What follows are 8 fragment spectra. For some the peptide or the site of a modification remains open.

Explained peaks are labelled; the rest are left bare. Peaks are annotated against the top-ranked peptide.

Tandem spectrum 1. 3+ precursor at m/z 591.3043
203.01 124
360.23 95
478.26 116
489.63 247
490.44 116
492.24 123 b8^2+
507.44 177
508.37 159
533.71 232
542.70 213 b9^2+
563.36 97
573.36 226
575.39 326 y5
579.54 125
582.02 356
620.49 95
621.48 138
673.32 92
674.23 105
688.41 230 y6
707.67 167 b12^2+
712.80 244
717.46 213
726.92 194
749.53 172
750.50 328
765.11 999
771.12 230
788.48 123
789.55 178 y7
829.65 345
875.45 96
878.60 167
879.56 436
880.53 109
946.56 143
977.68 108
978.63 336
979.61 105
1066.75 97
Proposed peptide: (cam)-FEIHGDNLTITDAIR
How sure: 0.20
Runners-up: FEIH(cam)GDNLTITDAIR [0.10]

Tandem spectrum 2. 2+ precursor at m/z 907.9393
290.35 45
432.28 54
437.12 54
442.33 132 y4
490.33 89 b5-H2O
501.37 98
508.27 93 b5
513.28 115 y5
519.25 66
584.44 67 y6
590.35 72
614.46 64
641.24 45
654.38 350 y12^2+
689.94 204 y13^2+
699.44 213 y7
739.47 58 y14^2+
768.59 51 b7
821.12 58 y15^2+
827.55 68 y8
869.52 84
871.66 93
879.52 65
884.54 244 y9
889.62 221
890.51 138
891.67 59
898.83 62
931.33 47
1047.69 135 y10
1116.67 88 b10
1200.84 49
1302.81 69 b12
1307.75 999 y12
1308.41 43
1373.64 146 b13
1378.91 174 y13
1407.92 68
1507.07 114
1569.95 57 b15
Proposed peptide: SSYVAPYYGQN(deam)AAPVAR
How sure: 0.98
Runners-up: nothing close
Molecular formula: C82H119N21O26; Monoisotopic mass: 1813.8635 Da; Precursor mass error: +0.3 ppm; Share of listed intensity explained: 69%

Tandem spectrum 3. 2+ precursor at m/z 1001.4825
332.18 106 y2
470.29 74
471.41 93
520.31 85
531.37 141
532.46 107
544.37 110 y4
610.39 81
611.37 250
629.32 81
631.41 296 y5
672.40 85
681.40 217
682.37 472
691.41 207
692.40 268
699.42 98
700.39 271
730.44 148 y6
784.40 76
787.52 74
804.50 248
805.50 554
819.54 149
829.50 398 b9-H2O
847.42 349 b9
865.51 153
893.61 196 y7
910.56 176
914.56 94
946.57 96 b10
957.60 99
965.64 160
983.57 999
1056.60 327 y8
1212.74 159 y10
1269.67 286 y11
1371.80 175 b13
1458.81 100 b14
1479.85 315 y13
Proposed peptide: GYSTNPLGGVYYVSPDFR(+10)
How sure: 0.99
Runners-up: nothing close
Molecular formula: C86[13C]6H130N18[15N]4O28; Monoisotopic mass: 2000.9508 Da; Precursor mass error: -0.2 ppm; Share of listed intensity explained: 37%

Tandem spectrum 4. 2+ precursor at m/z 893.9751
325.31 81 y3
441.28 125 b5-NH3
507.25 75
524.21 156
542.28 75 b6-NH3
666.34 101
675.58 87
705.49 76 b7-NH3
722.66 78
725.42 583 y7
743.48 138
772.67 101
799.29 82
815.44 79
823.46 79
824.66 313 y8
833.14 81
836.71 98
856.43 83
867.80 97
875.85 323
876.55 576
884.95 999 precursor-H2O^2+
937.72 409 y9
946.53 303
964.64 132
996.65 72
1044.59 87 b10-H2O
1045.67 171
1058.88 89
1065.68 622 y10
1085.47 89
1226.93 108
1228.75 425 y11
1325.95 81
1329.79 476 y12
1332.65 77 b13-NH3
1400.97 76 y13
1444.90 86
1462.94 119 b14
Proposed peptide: QGSNATYQLVSEAIVAK(+8)
How sure: 0.99
Runners-up: nothing close
Molecular formula: C71[13C]6H127N19[15N]2O27; Monoisotopic mass: 1785.9352 Da; Precursor mass error: +0.2 ppm; Share of listed intensity explained: 57%

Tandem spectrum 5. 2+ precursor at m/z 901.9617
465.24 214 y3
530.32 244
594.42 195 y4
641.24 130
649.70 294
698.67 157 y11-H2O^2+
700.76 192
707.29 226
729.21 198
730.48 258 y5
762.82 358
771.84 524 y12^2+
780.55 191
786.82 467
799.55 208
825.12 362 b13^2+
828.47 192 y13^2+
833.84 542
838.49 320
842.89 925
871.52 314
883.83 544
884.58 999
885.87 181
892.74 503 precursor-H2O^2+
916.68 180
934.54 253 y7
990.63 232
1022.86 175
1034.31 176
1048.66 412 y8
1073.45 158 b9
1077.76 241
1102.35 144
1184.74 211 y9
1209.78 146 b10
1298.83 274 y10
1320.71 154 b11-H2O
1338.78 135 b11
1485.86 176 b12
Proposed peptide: FIEDNK(+8)NGFK(+8)EFYK(+8)
How sure: 0.99
Runners-up: nothing close
Molecular formula: C66[13C]18H119N13[15N]6O24; Monoisotopic mass: 1801.9101 Da; Precursor mass error: -0.7 ppm; Share of listed intensity explained: 37%

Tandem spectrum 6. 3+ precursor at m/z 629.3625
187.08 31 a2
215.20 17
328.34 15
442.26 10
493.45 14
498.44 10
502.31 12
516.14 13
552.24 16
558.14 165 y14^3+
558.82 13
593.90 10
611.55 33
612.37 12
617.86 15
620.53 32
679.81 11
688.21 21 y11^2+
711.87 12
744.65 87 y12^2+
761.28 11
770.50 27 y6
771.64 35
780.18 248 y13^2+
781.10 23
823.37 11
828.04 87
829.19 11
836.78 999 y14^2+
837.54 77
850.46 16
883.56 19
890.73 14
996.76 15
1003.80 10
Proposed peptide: TIIALQHLLLNYNHSK(+8)
How sure: 0.99
Runners-up: nothing close
Molecular formula: C80[13C]6H140N22[15N]2O23; Monoisotopic mass: 1885.0665 Da; Precursor mass error: -0.4 ppm; Share of listed intensity explained: 73%

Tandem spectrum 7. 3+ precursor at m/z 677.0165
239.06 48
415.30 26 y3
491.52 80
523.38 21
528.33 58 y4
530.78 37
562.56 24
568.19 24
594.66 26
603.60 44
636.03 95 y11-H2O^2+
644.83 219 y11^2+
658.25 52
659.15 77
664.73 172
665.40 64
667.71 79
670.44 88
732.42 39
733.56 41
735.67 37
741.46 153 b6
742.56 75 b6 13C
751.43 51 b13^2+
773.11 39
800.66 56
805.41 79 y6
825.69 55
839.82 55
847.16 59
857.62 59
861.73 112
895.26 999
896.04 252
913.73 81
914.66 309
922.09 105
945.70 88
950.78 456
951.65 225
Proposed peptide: NK(+8)FETLPIDSANYIETR(+10)
How sure: 0.60
Runners-up: nothing close

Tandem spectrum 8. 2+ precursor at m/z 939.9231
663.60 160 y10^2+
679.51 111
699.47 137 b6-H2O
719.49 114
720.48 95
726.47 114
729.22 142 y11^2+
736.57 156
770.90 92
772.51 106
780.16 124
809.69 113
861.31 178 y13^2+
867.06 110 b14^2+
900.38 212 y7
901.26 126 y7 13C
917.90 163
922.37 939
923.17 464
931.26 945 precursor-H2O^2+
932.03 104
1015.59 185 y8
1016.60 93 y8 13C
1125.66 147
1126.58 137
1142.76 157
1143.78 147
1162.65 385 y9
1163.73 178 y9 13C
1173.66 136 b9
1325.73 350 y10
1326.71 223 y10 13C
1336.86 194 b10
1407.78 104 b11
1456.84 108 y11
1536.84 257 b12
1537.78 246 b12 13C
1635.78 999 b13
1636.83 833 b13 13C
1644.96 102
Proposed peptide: GTYTMYFDH(cam)YAEVPK
How sure: 0.75
Runners-up: nothing close

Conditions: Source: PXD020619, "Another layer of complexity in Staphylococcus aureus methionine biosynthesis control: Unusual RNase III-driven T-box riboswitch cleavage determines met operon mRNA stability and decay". The sample derives from Staphylococcus aureus subsp. aureus str. Newman. Cleavage enzyme: trypsin. Fragment masses are of low resolution, good to about 0.5 m/z.